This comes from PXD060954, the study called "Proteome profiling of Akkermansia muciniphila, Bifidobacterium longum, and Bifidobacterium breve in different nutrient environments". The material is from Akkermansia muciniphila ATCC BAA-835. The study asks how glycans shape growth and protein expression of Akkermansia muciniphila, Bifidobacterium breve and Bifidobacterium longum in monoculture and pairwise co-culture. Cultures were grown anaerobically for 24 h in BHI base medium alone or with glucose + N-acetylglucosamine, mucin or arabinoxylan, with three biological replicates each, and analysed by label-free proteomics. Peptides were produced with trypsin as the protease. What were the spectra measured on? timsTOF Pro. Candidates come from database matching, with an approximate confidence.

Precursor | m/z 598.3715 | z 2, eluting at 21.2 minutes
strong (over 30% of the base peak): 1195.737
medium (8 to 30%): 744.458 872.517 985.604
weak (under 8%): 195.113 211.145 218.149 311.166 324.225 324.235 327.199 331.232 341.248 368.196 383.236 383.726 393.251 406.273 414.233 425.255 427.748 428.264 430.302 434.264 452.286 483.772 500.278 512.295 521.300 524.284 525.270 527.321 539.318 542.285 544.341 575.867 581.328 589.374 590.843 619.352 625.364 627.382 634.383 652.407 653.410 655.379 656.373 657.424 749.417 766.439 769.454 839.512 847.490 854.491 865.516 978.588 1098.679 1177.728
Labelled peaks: b2 211.145, y2 218.149, b3 324.225, internal LNV 327.199, y3 331.232, internal SLNV 414.233, y4 430.302, b4 452.286, b5-H2O 521.300, y5-NH3 527.321, b5 539.318, y5 544.341, parent-H2O++ 589.374, b6-H2O 634.383, b6 652.407, y6 657.424, y7 744.458, b7-NH3 749.417, b7 766.439, b8-H2O 847.490, b8 865.516, y8 872.517, b9 978.588, y9 985.604, y10 1098.679, parent 1195.737
Putative peptide: PLLQSLNVLAK
Chance of being right: 99%
Also possible: none found
PTMs: none; Calculated mass: 1194.7336 Da; Bond coverage: 9 of 10; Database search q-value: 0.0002; From protein: Type II secretion system protein (Amuc_1584, B2ULL7); Location: 95-105; Observed mass: 1194.728 Da; Cleavage: one end was not made by the enzyme; Order not fixed by the main ion series: A10-K11